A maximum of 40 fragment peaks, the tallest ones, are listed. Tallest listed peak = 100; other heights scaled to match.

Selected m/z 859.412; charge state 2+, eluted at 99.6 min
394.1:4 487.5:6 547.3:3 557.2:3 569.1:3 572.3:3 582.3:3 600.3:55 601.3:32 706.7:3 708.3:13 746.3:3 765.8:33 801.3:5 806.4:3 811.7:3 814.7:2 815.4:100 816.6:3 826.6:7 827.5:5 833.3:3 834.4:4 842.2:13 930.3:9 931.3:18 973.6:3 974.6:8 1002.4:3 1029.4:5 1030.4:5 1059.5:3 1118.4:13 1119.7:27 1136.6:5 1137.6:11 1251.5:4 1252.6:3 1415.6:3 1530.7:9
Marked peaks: y9 at 1118.4, b3 at 487.5, b4 at 600.3, b6 at 826.6, b7 at 973.6, b8 at 1136.6, b9 at 1251.5, a4 at 572.3, b6 13C at 827.5, b9 13C at 1252.6
Best match: (tmt)-EAGIPEFYDYDVA (confident, 99%)
PTMs: a TMT 6/10/11-plex tag on the N-terminus
Formula: C77[13C]4H113N14[15N]O26
Explained intensity: 23%
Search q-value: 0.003
Taxon: Homo sapiens
Order not shown by the fragments: E1-G3, P5-E6, Y10-A13

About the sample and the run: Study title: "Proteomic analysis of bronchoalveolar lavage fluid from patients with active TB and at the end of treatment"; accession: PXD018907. Source species: Homo sapiens. Experimental condition: material: bronchoalveolar lavage fluid supernatant; mixed groups: active TB pretreatment and end of treatment in one TMT set; extract: albumin and IgG depleted, C18 StageTip fractionated peptides; fraction: fraction 2. Protease used: trypsin. Instrument: Orbitrap Fusion Lumos (fragmentation by CID). Low-resolution MS/MS; allow 0.5 m/z on fragment masses.